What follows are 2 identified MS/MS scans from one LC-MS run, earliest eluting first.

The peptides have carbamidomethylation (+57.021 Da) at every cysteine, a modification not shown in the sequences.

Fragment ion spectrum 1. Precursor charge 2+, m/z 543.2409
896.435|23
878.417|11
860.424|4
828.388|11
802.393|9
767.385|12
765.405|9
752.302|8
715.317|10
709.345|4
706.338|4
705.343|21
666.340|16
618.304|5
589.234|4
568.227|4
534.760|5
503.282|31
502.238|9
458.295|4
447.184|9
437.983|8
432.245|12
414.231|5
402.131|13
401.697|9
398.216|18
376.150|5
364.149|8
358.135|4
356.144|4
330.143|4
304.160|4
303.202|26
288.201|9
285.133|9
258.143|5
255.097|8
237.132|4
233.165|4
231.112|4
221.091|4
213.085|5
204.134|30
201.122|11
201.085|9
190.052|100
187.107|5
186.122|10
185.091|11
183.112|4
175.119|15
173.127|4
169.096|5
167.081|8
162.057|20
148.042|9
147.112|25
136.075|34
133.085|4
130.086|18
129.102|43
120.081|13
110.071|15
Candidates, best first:
#1 [Acetyl]-M[Oxidation]ETYAEVGK	99%
Intensity explained: 59% | Cleavages seen: 8 of 8
Ions assigned:
129.102	y1-H2O
130.086	y1-NH3
136.075	immonium Y
147.112	y1
162.057	a1
186.122	y2-H2O
187.107	y2-NH3
190.052	b1
201.085	internal AE
204.134	y2
255.097	b2-CH4SO
303.202	y3
356.144	b3-CH4SO
364.149	internal YAE
402.131	b3-H2O
414.231	y4-H2O
432.245	y4
503.282	y5
666.340	y6
767.385	y7
878.417	y8-H2O
896.435	y8

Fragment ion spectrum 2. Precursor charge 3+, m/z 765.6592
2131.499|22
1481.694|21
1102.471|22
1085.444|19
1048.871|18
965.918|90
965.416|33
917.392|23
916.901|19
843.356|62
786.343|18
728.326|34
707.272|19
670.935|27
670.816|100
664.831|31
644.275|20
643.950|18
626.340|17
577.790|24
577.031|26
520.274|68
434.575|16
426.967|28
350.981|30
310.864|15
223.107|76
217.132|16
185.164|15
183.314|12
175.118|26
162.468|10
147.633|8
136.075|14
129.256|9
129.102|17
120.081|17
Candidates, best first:
#1 SYNPFDDDGEDEGARPAPWR via the M+1 peak	90%
Intensity explained: 59% | Cleavages seen: 9 of 19
Ions assigned:
120.081	immonium F
136.075	immonium Y
175.118	y1
223.107	a2
520.274	y9²⁺
577.790	y10²⁺
626.340	y5
643.950	y17³⁺
670.816	y12²⁺
707.272	b6-NH3
728.326	y13²⁺
843.356	y15²⁺
916.901	y16²⁺
965.416	y17²⁺
965.918	y17²⁺ M+1

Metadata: The biological source of the sample is Homo sapiens. The digestion used trypsin. These are HCD spectra.